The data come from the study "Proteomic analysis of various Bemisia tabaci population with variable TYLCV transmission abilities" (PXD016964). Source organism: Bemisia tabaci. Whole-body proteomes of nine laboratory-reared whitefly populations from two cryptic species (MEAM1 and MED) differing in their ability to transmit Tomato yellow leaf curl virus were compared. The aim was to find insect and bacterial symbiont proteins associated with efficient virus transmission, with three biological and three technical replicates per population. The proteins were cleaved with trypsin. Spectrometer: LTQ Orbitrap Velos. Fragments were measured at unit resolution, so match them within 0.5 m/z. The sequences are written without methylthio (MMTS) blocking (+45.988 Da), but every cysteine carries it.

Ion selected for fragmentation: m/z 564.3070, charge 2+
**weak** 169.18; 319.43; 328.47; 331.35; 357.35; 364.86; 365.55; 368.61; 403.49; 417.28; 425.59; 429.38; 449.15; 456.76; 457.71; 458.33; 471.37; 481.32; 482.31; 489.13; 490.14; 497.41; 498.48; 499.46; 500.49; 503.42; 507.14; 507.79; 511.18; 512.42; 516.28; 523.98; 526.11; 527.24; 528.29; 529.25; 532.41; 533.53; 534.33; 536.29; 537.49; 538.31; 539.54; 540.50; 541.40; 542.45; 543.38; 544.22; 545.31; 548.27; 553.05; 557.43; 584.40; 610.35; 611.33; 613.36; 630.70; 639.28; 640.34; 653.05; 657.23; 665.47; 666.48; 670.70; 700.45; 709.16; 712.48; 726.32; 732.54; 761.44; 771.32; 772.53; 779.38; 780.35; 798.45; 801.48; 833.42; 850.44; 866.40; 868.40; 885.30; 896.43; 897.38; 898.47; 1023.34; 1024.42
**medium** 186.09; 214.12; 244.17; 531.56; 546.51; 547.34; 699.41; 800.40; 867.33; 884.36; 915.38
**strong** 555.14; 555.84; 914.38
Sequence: NVNTDINLPK
Confidence: near certain
Molecular formula: C48H82N14O17 | Precursor mass error: +1.1 ppm | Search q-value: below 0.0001 | Neutral mass: 1126.599 Da | Residues whose order the peaks leave open: N1-V2, P9-K10
Assigned peaks:
- a2, 186.09
- b2, 214.12
- y2, 244.17
- y3, 357.35
- b4, 429.38
- y4, 471.37
- b5-NH3, 527.24
- b5, 544.22
- precursor-H2O^2, 555.14
- y5, 584.40
- b6-NH3, 640.34
- b6, 657.23
- y6, 699.41
- y6+i, 700.45
- b7, 771.32
- y7, 800.40
- y7+i, 801.48
- b8-H2O, 866.40
- b8-NH3, 867.33
- b8-NH3+i, 868.40
- b8, 884.36
- b8+i, 885.30
- y8-H2O, 896.43
- y8, 914.38
- y8+i, 915.38